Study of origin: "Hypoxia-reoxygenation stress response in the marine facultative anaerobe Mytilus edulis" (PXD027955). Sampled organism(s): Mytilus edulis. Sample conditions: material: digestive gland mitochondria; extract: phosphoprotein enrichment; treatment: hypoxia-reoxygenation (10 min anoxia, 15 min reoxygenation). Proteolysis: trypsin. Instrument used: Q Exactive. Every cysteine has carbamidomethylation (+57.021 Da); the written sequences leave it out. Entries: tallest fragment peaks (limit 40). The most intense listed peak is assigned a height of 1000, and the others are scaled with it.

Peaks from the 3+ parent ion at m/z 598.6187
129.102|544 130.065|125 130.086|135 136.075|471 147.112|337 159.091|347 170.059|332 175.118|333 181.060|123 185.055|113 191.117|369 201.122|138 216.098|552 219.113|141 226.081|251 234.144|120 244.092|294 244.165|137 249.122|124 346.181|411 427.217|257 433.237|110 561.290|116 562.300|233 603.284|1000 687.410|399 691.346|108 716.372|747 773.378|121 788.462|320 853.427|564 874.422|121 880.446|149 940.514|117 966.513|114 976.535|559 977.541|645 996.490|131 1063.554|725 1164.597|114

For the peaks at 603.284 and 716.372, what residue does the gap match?
The two peaks differ by 113.088; this matches leucine or isoleucine (L/I), residue mass 113.084.

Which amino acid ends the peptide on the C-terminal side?
Arginine, written R.

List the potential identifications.
NEEEQTPLHLAADNGR 0.99

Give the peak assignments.
603.284 (y6+), 716.372 (y7+), 1063.554 (y10+), 853.427 (y8+), 216.098 (a2+), 346.181 (y3+), 175.118 (y1+), 244.092 (b2+), 427.217 (y8++), 226.081 (b2-H2O+), 966.513 (y9+), 1164.597 (y11+)

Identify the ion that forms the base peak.
Assignment for m/z 603.284: y6+, i.e. the last 6 residues (AADNGR), charge 1+.

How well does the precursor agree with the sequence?
The calculated m/z is 598.6186, so the error is +0.1 ppm.